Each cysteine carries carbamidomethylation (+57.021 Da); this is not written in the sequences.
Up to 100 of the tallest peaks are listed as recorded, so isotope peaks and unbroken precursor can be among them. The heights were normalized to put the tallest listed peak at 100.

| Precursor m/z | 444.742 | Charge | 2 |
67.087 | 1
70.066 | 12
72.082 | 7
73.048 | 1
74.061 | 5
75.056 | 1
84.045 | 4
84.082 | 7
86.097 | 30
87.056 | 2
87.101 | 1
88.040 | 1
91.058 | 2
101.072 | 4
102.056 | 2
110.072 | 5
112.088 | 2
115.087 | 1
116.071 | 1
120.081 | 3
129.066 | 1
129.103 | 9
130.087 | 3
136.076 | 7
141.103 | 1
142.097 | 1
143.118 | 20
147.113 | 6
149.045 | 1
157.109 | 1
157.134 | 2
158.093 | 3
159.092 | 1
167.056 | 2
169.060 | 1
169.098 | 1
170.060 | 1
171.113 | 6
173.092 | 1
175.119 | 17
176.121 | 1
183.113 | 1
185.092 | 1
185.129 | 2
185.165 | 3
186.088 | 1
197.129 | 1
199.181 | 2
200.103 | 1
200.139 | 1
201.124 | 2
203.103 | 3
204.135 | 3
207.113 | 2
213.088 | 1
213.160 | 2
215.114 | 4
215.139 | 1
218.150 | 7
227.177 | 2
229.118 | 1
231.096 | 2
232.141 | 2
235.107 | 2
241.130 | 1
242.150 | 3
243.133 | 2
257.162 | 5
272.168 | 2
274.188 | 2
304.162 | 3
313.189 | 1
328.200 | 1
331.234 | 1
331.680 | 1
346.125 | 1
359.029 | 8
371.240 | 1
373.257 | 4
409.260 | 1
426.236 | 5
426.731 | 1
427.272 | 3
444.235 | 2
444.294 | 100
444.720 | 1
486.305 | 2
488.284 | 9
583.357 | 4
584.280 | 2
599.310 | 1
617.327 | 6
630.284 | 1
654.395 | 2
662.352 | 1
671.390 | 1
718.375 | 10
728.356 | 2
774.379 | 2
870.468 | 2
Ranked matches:
1. GLTEDVVR | confident
Calculated mass: 887.4712 Da | Bond coverage: 6 of 7 | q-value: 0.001 | From protein: Carbamoyl phosphate synthase large chain (carB, A0ABY3ZFN0) | Precursor neutral mass: 887.469 Da | Order not fixed by the main ion series: G1-L2
Ions assigned:
  72.082 imm V
  74.061 imm T
  84.045 imm E-H2O
  86.097 imm L/I
  87.101 imm L/I M+1
  88.040 imm D
  102.056 imm E
  112.088 imm R-NH3
  143.118 a2
  157.109 y1-H2O
  158.093 y1-NH3
  171.113 b2
  175.119 y1
  176.121 y1 M+1
  257.162 y2-NH3
  274.188 y2
  346.125 int. TED
  373.257 y3
  488.284 y4
  599.310 y5-H2O
  617.327 y5
  718.375 y6

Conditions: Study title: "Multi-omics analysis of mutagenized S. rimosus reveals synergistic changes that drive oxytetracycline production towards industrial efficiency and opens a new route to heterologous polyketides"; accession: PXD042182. This sample is of Streptomyces rimosus subsp. rimosus origin. Sample details: material: cells. The peptides come from proteins digested with trypsin. Instrument = Q Exactive HF. The peak lists were processed by MaxQuant, which moves fragments of known charge to their 1+ m/z.